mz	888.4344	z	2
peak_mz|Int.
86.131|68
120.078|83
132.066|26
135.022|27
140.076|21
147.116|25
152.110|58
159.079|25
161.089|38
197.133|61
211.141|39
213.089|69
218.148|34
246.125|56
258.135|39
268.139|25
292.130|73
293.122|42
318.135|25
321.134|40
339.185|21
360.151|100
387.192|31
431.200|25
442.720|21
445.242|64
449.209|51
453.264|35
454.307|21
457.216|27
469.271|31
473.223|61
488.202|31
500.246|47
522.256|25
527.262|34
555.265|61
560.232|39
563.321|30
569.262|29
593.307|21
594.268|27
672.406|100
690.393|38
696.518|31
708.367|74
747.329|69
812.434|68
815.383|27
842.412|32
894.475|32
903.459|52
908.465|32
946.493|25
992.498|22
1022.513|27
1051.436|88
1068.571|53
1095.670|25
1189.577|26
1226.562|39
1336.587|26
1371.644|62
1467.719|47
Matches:
* SGFLTTFNSMPFDIAK [99%]
Calculated mass: 1774.8600 Da; Mass error: -3.2 ppm; Cleavages seen: 8 of 15; Protein's organism: Apis mellifera
Annotation: 120.08 -> imm F, 292.13 -> b3, 1371.64 -> y12, 1467.72 -> y13-17, 690.39 -> y6, 218.15 -> y2, 908.47 -> y8, 387.19 -> b4-18, 1022.51 -> y9, 147.12 -> y1, 593.31 -> y5

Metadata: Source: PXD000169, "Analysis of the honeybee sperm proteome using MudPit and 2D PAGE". Organism: Apis mellifera. The study catalogues the proteins of honeybee sperm. Sperm was separated from seminal fluid of pooled ejaculates from sexually mature males and analysed by 2D PAGE with LC-MS of spots and by gel-free MudPIT. Sample details: material: sperm; time: adult male, 2-3 weeks after emergence; method: MudPIT, strong cation exchange then C18, Agilent QTOF. Digestion of the proteins employed trypsin.